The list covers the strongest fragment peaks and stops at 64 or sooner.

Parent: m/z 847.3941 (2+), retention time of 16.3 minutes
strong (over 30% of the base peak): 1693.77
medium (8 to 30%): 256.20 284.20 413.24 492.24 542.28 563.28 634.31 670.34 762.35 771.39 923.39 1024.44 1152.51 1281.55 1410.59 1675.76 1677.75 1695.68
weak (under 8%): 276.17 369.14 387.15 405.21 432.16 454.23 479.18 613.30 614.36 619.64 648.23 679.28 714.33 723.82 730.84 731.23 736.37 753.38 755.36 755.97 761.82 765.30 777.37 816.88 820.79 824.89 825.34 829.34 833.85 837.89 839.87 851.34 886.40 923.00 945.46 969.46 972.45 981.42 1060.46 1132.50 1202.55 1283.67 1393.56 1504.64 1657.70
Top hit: [Carbamidomethyl]-LLEEQTC[Carbamidomethyl]EAASETR
Estimated confidence: fairly high
Other possibilities: none
Modified residues: carbamidomethylation on the N-terminus and carbamidomethylation on C7; Monoisotopic mass: 1692.7625 Da; Explained intensity: 71%; Backbone bonds with an ion: 11 of 13; Protein match: A-kinase anchor protein 8 (Akap8, Q9DBR0); Location: 620-633; Neutral mass: 1692.774 Da
Ions assigned: a2 (256.20) | y2 (276.17) | b2 (284.20) | EEQ-H2O internal (369.14) | EEQ internal (387.15) | y3 (405.21) | b3 (413.24) | y4 (492.24) | b4 (542.28) | y5 (563.28) | y6 (634.31) | b5 (670.34) | b6-H2O (753.38) | y13²⁺ (762.35) | b6 (771.39) | y8 (923.39) | y9 (1024.44) | b8 (1060.46) | y10 (1152.51) | b10 (1202.55) | y11 (1281.55) | y12-NH3 (1393.56) | y12 (1410.59) | precursor (1693.77)

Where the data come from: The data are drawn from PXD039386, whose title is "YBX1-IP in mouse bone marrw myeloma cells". The sample analysed here came from Mus musculus. Sample details: material: bone marrow myeloma cells; treatment: immunoprecipitation with anti-YBX1 antibody; extract: YBX1 immunoprecipitate, in-gel trypsin digest. Protein digestion was performed with trypsin. Mass spectrometer Q Exactive HF, fragmentation CID.